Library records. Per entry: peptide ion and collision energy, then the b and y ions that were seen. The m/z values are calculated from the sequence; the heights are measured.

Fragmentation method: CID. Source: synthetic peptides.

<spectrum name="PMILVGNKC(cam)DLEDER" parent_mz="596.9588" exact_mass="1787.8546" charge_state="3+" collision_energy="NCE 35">
<masses>175.119 229.101 304.162 342.185 419.188 427.252 455.269 468.690 507.267 532.737 548.231 554.337 564.781 611.359 618.270 621.323 661.315 667.804 685.844 724.346 725.401 743.357 776.342 780.888 807.879 846.408 853.496 936.373</masses>
<heights>1 12 23 13 3 4 10 3 3 4 7 11 6 2 22 2 6 26 2 30 31 35 6 100 3 20 2 6</heights>
<ann>"y1" "b2" "y2" "b3" "y3" "b8++" "b4" "y7++" "b9++" "y8++" "y4" "b5" "b10++" "b6" "y10++" "b11++" "y5" "y11++" "b12++" "y12++" "b7" "b13++" "y6" "y13++" "b14++" "y14++" "b8" "y7"</ann>
</spectrum>

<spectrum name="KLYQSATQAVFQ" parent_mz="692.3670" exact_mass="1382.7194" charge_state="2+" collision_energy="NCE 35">
<masses>294.145 393.213 405.250 464.250 496.264 533.308 545.798 592.309 619.332 620.340 792.425 851.426 920.484 979.484 991.521 1090.589 1142.548 1237.658 1255.632</masses>
<heights>47 4 2 5 3 3 10 5 20 6 6 4 11 3 11 100 2 25 2</heights>
<ann>"y2" "y3" "b3" "y4" "b9++" "b4" "b10++" "y5" "b11++" "b5" "b7" "y8" "b8" "y9" "b9" "b10" "y10" "b11" "y11"</ann>
</spectrum>

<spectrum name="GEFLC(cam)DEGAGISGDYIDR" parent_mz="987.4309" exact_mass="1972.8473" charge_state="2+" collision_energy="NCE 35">
<masses>290.146 334.140 403.230 447.224 566.293 607.254 681.320 722.281 738.342 764.323 820.865 825.374 851.324 894.399 908.345 938.458 979.383 995.479 1036.404 1066.516 1123.538 1149.488 1236.520 1252.580 1293.542 1367.607 1408.568 1527.638 1571.632 1684.716 1799.743</masses>
<heights>2 4 4 3 18 4 5 7 27 4 11 100 10 16 5 12 3 47 8 15 41 36 12 17 2 20 8 17 3 6 5</heights>
<ann>"y2" "b3" "y3" "b4" "y4" "b5" "y5" "b6" "y6" "y14++" "y15++" "y7" "b7" "y16++" "b8" "y8" "b9" "y9" "b10" "y10" "y11" "b11" "b12" "y12" "b13" "y13" "b14" "y14" "b15" "b16" "b17"</ann>
</spectrum>